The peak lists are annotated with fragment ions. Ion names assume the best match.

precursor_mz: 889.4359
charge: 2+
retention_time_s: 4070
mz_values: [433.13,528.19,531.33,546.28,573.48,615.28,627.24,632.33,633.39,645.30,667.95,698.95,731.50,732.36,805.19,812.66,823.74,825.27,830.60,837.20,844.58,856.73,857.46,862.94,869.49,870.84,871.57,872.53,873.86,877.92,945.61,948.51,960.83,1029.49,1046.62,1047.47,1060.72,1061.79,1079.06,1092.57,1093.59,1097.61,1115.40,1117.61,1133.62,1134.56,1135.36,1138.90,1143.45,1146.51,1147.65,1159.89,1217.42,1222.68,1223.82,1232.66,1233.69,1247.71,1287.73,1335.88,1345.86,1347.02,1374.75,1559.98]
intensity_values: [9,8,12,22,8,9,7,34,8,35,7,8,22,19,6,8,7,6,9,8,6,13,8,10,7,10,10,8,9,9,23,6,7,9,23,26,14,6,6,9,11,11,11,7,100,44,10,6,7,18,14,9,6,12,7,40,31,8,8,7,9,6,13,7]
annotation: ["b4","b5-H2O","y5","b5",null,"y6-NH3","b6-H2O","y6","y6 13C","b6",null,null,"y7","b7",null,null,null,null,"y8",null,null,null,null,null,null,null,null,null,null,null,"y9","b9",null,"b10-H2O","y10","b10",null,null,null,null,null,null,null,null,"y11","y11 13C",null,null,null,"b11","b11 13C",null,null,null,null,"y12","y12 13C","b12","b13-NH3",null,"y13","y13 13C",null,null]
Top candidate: N(+0.98)GEMLVSTDVVTGDLAR
Posterior probability: 98%
Next best: nothing close
PTMs: deamidation on N1 | Calculated monoisotopic mass: 1776.8564 Da | Backbone bonds with an ion: 9 of 16 | Neutral mass: 1776.857 Da | Order not fixed by the main ion series: N1-M4, G13-R17

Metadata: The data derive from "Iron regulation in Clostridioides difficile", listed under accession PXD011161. The analysed material came from Clostridioides difficile 050-P50-2011. Experimental condition: material: cells (cytoplasmic proteome); genotype: wild type; treatment: high iron; dose: 15 µM iron; time: exponential growth phase; medium: Clostridium difficile minimal medium (CDMM). Peptides were generated by digestion with trypsin. Instrument: LTQ Orbitrap Elite (fragmentation by CID). Expect fragment mass errors of up to 0.5 m/z.